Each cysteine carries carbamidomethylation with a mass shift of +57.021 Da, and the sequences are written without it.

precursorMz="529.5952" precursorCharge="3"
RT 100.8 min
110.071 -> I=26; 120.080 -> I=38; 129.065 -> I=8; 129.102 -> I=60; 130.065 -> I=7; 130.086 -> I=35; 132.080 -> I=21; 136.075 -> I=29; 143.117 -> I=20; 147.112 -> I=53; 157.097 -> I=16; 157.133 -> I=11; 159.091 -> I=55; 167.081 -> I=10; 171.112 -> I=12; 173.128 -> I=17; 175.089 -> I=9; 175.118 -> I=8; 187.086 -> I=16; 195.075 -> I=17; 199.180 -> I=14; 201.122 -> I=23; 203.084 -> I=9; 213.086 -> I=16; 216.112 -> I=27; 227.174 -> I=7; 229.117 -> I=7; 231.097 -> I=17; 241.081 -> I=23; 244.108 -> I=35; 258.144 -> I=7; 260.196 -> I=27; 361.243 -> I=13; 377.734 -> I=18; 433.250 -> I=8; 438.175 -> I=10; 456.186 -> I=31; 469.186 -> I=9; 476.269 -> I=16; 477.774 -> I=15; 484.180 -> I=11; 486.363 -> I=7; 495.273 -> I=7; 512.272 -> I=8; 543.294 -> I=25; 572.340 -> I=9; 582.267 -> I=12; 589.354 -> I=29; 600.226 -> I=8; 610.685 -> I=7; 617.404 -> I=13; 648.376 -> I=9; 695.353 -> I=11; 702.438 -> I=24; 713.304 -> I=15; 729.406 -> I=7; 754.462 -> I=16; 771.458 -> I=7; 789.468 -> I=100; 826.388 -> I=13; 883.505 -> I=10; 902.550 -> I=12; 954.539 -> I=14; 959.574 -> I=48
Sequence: EEGWMAEHMLILK 0.99
PTMs: none | Calculated monoisotopic mass: 1585.7633 Da | Mass error: +0.3 ppm | Matched intensity: 37% | Neutral mass: 1585.764 Da
Assigned peaks: y1+ +K (147.112); y2+ +L (260.196); y4+ +LI (486.363); y5+ +M (617.404); y6+ +H (754.462); y6++ (377.734); y7+ +E (883.505); y8+ +A (954.539); y8++ (477.774); y9++ +M (543.294); y1-H2O+ (129.102); y1-NH3+ (130.086); y7-H2O++ (433.250); b2-H2O+ (241.081); b4-H2O+ (484.180); a2+ (231.097); int. MAEH (469.186); int. HMLI (495.273); imm. H (110.071); imm. W (159.091)
Likely interfering peptide: GVLSLIDTLK (2+), giving b2+ (157.097); y3+ (361.243); y4+ (476.269); y5+ (589.354); y6+ (702.438); y7+ (789.468); y8+ (902.550)

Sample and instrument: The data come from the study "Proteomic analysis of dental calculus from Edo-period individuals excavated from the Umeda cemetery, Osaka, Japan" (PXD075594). Sample details: organism: Homo sapiens; material: dental calculus (archaeological). The proteins underwent trypsin digestion. How were the spectra acquired? On Q Exactive Plus, using HCD.